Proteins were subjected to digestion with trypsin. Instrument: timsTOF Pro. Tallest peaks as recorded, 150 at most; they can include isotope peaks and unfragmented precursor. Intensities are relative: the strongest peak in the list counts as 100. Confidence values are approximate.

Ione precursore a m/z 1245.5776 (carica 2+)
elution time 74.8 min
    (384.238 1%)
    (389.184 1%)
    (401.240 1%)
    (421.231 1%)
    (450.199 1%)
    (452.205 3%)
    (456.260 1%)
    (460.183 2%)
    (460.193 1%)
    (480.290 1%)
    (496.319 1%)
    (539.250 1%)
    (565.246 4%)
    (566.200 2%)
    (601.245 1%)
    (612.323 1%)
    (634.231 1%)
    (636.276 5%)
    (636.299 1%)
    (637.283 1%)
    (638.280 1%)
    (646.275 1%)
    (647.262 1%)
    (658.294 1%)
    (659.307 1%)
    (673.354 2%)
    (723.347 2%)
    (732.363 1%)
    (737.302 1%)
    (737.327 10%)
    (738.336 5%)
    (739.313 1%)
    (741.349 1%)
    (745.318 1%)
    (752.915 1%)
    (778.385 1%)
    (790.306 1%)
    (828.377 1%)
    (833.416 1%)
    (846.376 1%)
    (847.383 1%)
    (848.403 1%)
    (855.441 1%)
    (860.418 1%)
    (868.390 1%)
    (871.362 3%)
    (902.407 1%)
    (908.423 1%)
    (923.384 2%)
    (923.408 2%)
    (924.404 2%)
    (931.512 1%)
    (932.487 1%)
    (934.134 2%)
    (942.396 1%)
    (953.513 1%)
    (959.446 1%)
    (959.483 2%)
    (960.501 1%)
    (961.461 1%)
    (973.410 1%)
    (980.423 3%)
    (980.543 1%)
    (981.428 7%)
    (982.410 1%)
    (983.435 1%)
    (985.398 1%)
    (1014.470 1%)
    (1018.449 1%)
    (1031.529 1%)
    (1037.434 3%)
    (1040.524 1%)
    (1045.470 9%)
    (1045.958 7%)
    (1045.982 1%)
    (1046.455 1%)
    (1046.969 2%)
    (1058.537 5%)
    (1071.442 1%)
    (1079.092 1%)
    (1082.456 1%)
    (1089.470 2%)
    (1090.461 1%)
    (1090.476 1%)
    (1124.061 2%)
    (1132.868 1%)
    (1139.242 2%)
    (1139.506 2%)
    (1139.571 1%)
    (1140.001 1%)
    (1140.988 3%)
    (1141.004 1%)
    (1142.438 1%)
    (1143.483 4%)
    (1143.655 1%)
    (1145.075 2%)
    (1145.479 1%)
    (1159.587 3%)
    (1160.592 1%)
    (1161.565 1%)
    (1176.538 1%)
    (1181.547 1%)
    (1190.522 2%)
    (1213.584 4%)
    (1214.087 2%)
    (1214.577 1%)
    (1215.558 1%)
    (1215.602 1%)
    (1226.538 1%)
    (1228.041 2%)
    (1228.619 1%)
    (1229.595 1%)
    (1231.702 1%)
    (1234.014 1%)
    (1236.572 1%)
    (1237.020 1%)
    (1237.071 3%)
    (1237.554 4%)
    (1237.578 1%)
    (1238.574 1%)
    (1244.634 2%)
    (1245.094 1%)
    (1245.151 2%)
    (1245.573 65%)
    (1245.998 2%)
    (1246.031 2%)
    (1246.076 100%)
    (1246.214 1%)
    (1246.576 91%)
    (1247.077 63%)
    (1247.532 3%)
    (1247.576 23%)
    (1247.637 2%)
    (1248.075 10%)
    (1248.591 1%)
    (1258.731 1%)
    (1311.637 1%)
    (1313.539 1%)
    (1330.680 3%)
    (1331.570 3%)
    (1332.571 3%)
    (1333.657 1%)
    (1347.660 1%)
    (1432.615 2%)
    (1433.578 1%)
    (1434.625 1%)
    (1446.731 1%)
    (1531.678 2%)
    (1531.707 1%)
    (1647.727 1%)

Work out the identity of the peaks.
401.240: b4 | 460.183: TSPC(+71.04) internal | 480.290: b5-H2O | 565.246: y4 | 636.276: y5 | 637.283: y5 iso1 | 737.327: y6 | 738.336: y6 iso1 | 828.377: b7-H2O | 846.376: b7 | 847.383: b7 iso1 | 923.408: y7 | 924.404: y7 iso1 | 959.483: b8 | 980.423: y8 | 1040.524: b9-H2O | 1045.470: y17^2 | 1058.537: b9 | 1139.506: y19^2 | 1140.001: y19^2 iso1 | 1143.483: y9 | 1159.587: b10 | 1160.592: b10 iso1 | 1213.584: parent-CH4SO^2 | 1214.087: parent-CH4SO^2 iso1 | 1226.538: y10-H2O | 1228.619: b11-H2O | 1236.572: parent-H2O^2 | 1237.071: parent-NH3^2 | 1237.578: parent-NH3^2 iso1 | 1245.573: parent^2 | 1246.076: parent^2 iso1 | 1246.576: parent^2 iso2 | 1247.077: parent^2 iso3 | 1313.539: y11-H2O | 1331.570: y11 | 1332.571: y11 iso1 | 1347.660: b12 | 1432.615: y12 | 1531.678: y13

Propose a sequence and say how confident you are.
LVTSPC(+71.04)C(+71.04)IVTSTYGWTANM(+15.99)ER
Match probability: 99%

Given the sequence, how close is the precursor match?
m/z calculated: 1245.5767. Resulting error: +0.7 ppm.

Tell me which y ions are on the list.
y4, y5, y6, y7, y8, y9, y11, y12, y13, y17 and y19.